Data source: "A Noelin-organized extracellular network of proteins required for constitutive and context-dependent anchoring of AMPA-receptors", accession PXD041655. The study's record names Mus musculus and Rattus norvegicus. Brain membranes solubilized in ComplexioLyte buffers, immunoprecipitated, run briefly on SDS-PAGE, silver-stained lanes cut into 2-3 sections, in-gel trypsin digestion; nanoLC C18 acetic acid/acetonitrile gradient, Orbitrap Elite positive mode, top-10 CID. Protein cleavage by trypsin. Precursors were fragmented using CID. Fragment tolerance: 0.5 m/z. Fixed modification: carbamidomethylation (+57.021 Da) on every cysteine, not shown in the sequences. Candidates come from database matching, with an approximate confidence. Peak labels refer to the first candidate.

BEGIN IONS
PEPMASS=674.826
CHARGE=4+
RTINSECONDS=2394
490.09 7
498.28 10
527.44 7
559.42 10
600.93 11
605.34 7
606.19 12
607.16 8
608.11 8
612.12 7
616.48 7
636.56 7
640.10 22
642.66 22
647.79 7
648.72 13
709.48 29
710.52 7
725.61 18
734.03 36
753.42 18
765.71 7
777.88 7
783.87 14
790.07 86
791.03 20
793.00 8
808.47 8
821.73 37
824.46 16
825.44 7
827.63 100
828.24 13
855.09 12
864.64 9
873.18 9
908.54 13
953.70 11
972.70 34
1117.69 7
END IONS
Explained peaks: 498.28 = b5-H2O | 527.44 = y13 3+ | 559.42 = b10 2+ | 605.34 = y10 2+ | 606.19 = b16 3+ | 648.72 = b17 3+ | 734.03 = y12 2+ | 753.42 = y6 | 790.07 = y20 3+ or y13 2+ | 808.47 = b14 2+ | 827.63 = y21 3+ | 855.09 = y14 2+ | 873.18 = b15 2+ | 908.54 = b16 2+ | 972.70 = b17 2+ | 1117.69 = b10
Possible peptides:
#1 SEIGEKQDTELQEKEAQVYQSEK: 0.90
Cleavages seen: 9 of 22
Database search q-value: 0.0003
Protein: Centrosomal protein of 170 kDa (Cep170, Q6A065)
Position in protein: 662-684
Measured neutral mass: 2695.275 Da